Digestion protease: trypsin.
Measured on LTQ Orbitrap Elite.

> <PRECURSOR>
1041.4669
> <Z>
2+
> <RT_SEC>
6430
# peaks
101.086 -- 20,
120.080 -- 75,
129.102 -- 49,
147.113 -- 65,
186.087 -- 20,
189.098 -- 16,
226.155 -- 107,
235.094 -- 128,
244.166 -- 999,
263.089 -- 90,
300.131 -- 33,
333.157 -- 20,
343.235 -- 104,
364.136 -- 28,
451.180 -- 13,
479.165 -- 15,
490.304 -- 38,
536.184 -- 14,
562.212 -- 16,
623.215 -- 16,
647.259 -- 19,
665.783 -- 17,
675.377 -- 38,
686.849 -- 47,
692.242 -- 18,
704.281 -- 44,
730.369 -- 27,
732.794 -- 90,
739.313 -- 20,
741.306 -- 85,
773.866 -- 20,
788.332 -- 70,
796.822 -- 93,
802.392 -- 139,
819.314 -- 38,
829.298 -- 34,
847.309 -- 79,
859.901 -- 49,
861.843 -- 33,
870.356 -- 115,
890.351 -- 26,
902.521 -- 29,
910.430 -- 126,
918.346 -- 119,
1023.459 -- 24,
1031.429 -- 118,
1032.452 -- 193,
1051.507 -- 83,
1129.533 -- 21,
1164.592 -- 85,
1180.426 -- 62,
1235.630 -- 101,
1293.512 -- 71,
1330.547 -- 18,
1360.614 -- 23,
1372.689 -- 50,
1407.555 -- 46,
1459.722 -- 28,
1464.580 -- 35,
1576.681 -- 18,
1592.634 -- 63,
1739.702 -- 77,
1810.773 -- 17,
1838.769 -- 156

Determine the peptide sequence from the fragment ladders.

The precursor is at m/z 1041.4669, its charge is 2+, and its neutral mass is 2080.919 Da.

For the y series, read from the C-terminus and start from water plus a proton (19.018):
y1 147.113: +128.095 = K
y2 244.166: +97.053 = P
y3 343.235: +99.069 = V
y4 490.304: +147.069 = F
y6 675.377: +185.073 = possibly A + N, or G + Q (order not shown)
y(n) 1051.507: +376.130 = residues not identified by this step
y(n) 1164.592: +113.085 = L/I
y(n) 1235.630: +71.038 = A
y(n) 1372.689: +137.059 = H
y(n) 1459.722: +87.033 = S
How far from the last y ion to MH+? 622.20 = residues not identified by this step

Starting from a proton (1.007), the b series reads from the N-terminus:
b2 263.089: +262.082 = possibly C(+45.99) + L/I, or D + F, or D + M(+15.99), or M + M (order not shown)
b3 364.136: +101.047 = T
b4 479.165: +115.029 = D
b5 536.184: +57.019 = G
b6 623.215: +87.031 = S
b8 847.309: +224.094 = possibly H + S (order not shown)
b9 918.346: +71.037 = A
b10 1031.429: +113.083 = L/I
b11 1180.426: +148.997 = C(+45.99)
b12 1293.512: +113.086 = L/I
b13 1407.555: +114.043 = N
b14 1464.580: +57.025 = G
b15 1592.634: +128.054 = Q
b16 1739.702: +147.068 = F
b17 1838.769: +99.067 = V
From the last b ion to the whole peptide (MH+, less water): 225.15 = possibly K + P (order not shown)

Combined: [262.082]TDGSSHALC(mmts)LNGQFVPK. These steps give only the mass of each gap. I and L are not distinguished.

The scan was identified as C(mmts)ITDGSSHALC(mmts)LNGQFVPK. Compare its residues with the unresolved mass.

C(mmts)I accounts for the 262.082 gap (calc. 262.081).
Peptide mass: 2080.920 Da (calculated).

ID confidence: near certain
Fragment matches:
* 120.080 = F immonium
* 129.102 = y(1)-H2O
* 147.113 = y(1)
* 186.087 = int(GQ)
* 226.155 = y(2)-H2O
* 235.094 = a(2)
* 244.166 = y(2)
* 263.089 = b(2)
* 300.131 = int(NGQ)
* 333.157 = int(GQF)
* 343.235 = y(3)
* 364.136 = b(3)
* 479.165 = b(4)
* 490.304 = y(4)
* 536.184 = b(5)
* 623.215 = b(6)
* 647.259 = b(12)²⁺
* 675.377 = y(6)
* 686.849 = y(12)²⁺
* 692.242 = b(7)-H2O
* 704.281 = b(13)²⁺
* 730.369 = y(13)²⁺
* 732.794 = b(14)²⁺
* 796.822 = b(15)²⁺
* 802.392 = y(15)²⁺
* 819.314 = a(8)
* 829.298 = b(8)-H2O
* 847.309 = b(8)
* 859.901 = y(16)²⁺
* 861.843 = b(16)-NH3²⁺
* 870.356 = b(16)²⁺
* 890.351 = a(9)
* 910.430 = y(17)²⁺
* 918.346 = b(9)
* 1031.429 = b(10)
* 1051.507 = y(9)
* 1164.592 = y(10)
* 1180.426 = b(11)
* 1235.630 = y(11)
* 1293.512 = b(12)
* 1372.689 = y(12)
* 1407.555 = b(13)
* 1459.722 = y(13)
* 1464.580 = b(14)
* 1592.634 = b(15)
* 1739.702 = b(16)
* 1810.773 = a(17)
* 1838.769 = b(17)